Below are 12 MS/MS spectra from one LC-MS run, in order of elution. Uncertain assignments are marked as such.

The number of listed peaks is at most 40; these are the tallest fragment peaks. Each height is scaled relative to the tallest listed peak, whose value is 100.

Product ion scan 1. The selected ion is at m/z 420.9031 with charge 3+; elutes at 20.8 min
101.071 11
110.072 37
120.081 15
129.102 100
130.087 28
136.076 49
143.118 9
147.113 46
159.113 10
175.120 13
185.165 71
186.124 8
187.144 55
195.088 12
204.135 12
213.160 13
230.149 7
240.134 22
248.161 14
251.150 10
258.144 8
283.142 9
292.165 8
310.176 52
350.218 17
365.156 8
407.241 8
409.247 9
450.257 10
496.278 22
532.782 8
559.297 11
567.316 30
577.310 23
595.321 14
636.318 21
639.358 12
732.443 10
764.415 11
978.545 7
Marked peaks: 175.120 is y1+ +R | 595.321 is y5+ | 567.316 is b5+ | 577.310 is y5-H2O+ | 136.076 is Imm-Y
ID: NIPEIVAVYSR [strong, 90%]
Modified residues: none
Formula: C57H93N15O17
Calculated mass: 1259.6874 Da
Organism: Homo sapiens
Measured neutral mass: 1259.687 Da

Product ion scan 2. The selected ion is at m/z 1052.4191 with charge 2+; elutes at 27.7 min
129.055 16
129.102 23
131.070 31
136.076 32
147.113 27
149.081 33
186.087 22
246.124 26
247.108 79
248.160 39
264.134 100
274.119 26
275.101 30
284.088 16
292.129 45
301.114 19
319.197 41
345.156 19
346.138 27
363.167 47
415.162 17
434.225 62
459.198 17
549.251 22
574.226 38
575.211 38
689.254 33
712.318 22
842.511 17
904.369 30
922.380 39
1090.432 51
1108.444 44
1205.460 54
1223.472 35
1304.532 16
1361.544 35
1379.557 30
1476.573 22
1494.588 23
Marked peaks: none made
ID: unknown
Measured neutral mass: 2102.824 Da

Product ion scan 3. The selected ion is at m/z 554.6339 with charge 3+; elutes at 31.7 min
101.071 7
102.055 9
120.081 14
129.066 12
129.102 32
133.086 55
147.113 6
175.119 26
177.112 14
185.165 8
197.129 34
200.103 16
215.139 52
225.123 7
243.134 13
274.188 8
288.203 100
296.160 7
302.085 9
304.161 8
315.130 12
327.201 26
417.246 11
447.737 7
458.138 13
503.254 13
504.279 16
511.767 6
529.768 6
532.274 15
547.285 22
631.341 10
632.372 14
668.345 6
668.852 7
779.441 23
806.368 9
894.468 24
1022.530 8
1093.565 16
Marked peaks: none made
ID: no reliable match
Measured neutral mass: 1660.880 Da

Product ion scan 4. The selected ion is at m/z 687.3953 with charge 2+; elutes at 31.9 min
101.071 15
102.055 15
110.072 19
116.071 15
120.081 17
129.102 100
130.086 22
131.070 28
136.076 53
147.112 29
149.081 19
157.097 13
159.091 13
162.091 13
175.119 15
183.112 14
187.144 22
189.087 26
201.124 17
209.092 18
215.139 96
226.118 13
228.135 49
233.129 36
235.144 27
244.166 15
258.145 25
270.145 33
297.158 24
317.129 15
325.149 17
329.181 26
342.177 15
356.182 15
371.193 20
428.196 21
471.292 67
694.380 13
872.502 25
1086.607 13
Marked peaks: 147.112 is y1+ +K | 471.292 is y4+ +PVQ | 872.502 is y7+ +SWK | 189.087 is b2+ +ST | 129.102 is y1-H2O+ | 130.086 is y1-NH3+ | 258.145 is y2-NH3+ | 270.145 is b3-H2O+ | 371.193 is b4-H2O+ | 101.071 is Imm-Q | 159.091 is Imm-W
ID: STVTLSWKPVQK [strong, 90%]
Modified residues: none
Formula: C63H104N16O18
Calculated mass: 1372.7715 Da
Organism: Homo sapiens
Measured neutral mass: 1372.776 Da

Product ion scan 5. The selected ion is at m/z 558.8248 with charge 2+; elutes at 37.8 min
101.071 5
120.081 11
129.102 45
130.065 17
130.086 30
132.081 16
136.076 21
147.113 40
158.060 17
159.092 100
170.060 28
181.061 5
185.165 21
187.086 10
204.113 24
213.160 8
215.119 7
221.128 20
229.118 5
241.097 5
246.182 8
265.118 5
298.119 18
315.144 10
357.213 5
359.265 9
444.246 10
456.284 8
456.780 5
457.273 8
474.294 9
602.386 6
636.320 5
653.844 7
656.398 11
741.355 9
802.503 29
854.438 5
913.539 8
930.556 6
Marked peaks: 147.113 is y1+ +K | 246.182 is y2+ +V | 359.265 is y3+ +L | 474.294 is y4+ +D | 602.386 is y5+ +K | 802.503 is y7+ +SL | 930.556 is y8+ +Q | 315.144 is b2+ +WQ | 129.102 is y1-H2O+ | 130.086 is y1-NH3+ | 456.284 is y4-H2O+ | 913.539 is y8-NH3+ | 456.780 is y8-H2O++ | 298.119 is b2-NH3+ | 741.355 is b6-NH3+ | 854.438 is b7-NH3+ | 185.165 is internal LV-CO | 213.160 is internal LV | 229.118 is internal DL | 357.213 is internal LKD | 444.246 is internal SLKD | 101.071 is Imm-Q | 159.092 is Imm-W
ID: WQSLKDLVK [very strong, 99%]
Modified residues: none
Formula: C52H85N13O14
Calculated mass: 1115.6339 Da
Organism: Homo sapiens
Measured neutral mass: 1115.635 Da

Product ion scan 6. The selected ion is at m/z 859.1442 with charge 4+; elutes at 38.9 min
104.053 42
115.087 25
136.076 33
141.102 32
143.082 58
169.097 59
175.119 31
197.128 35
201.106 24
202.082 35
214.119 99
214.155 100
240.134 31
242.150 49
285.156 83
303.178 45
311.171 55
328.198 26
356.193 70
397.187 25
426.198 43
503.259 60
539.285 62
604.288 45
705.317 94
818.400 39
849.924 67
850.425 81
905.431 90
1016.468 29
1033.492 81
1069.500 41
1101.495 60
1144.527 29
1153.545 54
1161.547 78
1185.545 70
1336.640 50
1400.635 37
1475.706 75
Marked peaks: 175.119 is y1+ +R | 604.288 is y6+ | 1400.635 is y13+ | 1185.545 is y22++ | 143.082 is b2+ +AA | 214.119 is b3+ +A | 285.156 is b4+ +A | 356.193 is b5+ +A | 1161.547 is b14+ | 1336.640 is y13-CH4SO+ | 1153.545 is y22-CH4SO++ | 115.087 is a2+ | 328.198 is a5+ | 397.187 is internal MPAP | 104.053 is Imm-M | 136.076 is Imm-Y
ID: AAAAAAGGGYTAMPAPMSVYSHPAHAEQYPGGM[+15.9949]AR [strong, 85%]
Modified residues: oxidation on M33
Formula: C148H221N43O46S3
Calculated mass: 3432.5438 Da
Organism: Homo sapiens
Measured neutral mass: 3432.548 Da

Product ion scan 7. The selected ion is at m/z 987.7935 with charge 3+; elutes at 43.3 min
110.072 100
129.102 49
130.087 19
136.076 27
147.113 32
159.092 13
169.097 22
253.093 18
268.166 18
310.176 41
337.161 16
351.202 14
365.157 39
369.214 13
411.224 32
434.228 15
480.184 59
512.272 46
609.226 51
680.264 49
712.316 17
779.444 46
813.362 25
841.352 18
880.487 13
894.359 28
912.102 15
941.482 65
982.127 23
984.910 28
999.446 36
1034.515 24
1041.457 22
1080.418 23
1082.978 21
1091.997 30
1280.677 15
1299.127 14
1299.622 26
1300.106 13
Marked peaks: none made
ID: not identified
Measured neutral mass: 2960.359 Da

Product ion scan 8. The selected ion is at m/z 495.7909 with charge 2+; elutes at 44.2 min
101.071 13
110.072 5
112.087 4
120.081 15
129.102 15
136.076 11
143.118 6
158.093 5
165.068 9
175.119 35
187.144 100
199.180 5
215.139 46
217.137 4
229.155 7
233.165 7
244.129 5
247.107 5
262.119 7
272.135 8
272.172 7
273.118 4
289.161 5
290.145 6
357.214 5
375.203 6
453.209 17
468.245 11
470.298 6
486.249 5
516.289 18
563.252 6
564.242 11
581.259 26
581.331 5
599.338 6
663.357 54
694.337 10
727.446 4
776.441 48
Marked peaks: 663.357 is y6+ | 776.441 is y7+ +L | 215.139 is b2+ +TL | 129.102 is y1-H2O+ | 187.144 is a2+ | 273.118 is internal NGT
ID: TLLMLNGTK [weak, 40%]
Measured neutral mass: 989.567 Da

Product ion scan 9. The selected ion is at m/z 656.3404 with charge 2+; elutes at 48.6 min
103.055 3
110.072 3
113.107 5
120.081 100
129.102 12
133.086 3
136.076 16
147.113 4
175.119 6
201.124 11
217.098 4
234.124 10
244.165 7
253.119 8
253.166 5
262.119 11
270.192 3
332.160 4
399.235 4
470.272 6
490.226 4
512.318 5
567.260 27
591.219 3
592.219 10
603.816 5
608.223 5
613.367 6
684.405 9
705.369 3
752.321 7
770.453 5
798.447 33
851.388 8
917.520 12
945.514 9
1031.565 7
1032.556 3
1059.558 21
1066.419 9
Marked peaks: 253.119 is y2+ +FS | 270.192 is b2+ +IR | 399.235 is b3+ +E | 512.318 is b4+ +L | 613.367 is b5+ +T | 684.405 is b6+ +A | 798.447 is b7+ +N | 945.514 is b8+ +F | 1059.558 is b9+ +N | 603.816 is b10++ +F | 253.166 is b2-NH3+ | 770.453 is a7+ | 917.520 is a8+ | 1031.565 is a9+ | 234.124 is internal NF-CO | 262.119 is internal NF | 120.081 is Imm-F
ID: IRELTANFNFS [very strong, 99%]
Modified residues: none
Formula: C59H90N16O18
Calculated mass: 1310.6619 Da
Organism: Homo sapiens
Measured neutral mass: 1310.666 Da

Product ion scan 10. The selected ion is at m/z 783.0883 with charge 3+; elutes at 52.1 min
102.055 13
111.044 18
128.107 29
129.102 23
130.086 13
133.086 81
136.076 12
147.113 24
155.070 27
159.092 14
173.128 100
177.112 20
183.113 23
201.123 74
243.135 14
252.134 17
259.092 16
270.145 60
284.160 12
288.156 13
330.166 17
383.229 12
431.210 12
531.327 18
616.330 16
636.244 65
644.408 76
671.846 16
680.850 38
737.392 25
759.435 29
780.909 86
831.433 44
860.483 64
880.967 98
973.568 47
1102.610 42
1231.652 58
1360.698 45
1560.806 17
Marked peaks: 147.113 is y1+ +K | 201.123 is b2+ +VT | 288.156 is b3+ +S | 129.102 is y1-H2O+ | 130.086 is y1-NH3+ | 183.113 is b2-H2O+ | 270.145 is b3-H2O+ | 383.229 is b4-H2O+ | 173.128 is a2+ | 330.166 is internal SLE | 102.055 is Imm-E
ID: VTSLEEELTDLRVEKESLEK [weak, 60%]
Measured neutral mass: 2346.243 Da

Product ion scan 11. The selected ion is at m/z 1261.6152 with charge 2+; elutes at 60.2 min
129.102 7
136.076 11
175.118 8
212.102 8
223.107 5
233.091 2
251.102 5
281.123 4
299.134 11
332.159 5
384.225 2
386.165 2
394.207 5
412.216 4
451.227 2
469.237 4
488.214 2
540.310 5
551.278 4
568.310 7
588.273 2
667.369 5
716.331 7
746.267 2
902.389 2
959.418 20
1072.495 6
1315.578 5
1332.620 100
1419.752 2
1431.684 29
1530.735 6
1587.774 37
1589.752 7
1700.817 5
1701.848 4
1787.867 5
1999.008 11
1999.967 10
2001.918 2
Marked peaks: 175.118 is y1+ +R | 588.273 is y4+ +SYY | 716.331 is y5+ +Q | 902.389 is y7+ +GE | 959.418 is y8+ +G | 1072.495 is y9+ +L | 1332.620 is y11+ +PY | 1431.684 is y12+ +V | 1530.735 is y13+ +V | 1587.774 is y14+ +G | 1787.867 is y16+ +SL | 1999.008 is y18+ +PN | 251.102 is b2+ +YS | 1315.578 is y11-NH3+ | 233.091 is b2-H2O+ | 332.159 is b3-H2O+ | 223.107 is a2+ | 212.102 is internal PN | 281.123 is internal SPN-H2O | 299.134 is internal SPN | 386.165 is internal SSPN | 412.216 is internal PNSL | 469.237 is internal PNSLG | 568.310 is internal PNSLGV | 136.076 is Imm-Y
ID: YSVSSPNSLGVVPYLGGEQSYYR [very strong, 99%]
Modified residues: none
Formula: C114H168N28O37
Calculated mass: 2521.2125 Da
Organism: Homo sapiens
Measured neutral mass: 2521.216 Da

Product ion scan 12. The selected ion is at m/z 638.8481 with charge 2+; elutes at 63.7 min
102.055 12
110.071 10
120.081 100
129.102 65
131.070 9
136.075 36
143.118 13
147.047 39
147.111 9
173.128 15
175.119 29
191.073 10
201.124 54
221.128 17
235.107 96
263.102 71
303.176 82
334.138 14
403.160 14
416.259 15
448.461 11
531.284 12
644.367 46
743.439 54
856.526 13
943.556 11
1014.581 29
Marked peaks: 175.119 is y1+ +R | 303.176 is y2+ +Q | 531.284 is y4+ +LD | 644.367 is y5+ +L | 743.439 is y6+ +V | 856.526 is y7+ +I | 943.556 is y8+ +S | 1014.581 is y9+ +A | 263.102 is b2+ +DF | 334.138 is b3+ +A | 403.160 is b4-H2O+ | 235.107 is a2+ | 173.128 is internal SI-CO | 201.124 is internal SI | 120.081 is Imm-F
ID: DFASIVLLDQR [very strong, 99%]
Modified residues: none
Formula: C57H93N15O18
Calculated mass: 1275.6823 Da
Measured neutral mass: 1275.682 Da

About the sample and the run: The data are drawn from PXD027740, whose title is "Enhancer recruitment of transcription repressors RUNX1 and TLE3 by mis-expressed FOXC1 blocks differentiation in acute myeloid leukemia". In terms of species, the sample is from Homo sapiens. The study asks how mis-expressed FOXC1 blocks monocyte/macrophage differentiation in acute myeloid leukemia. RIME (rapid immunoprecipitation mass spectrometry of endogenous protein) with a FOXC1 antibody versus an IgG isotype control was used to identify FOXC1 chromatin-associated interaction partners in the Fujioka AML cell line and in primary AML cells. Recorded for this sample: strain: Fujioka; material: cultured cells, crosslinked nuclear lysate; clinical group: acute myeloid leukemia; treatment: FOXC1 antibody pull-down; extract: RIME immunoprecipitate. For digestion, trypsin was used. Fragmentation by HCD; spectra measured on Q Exactive.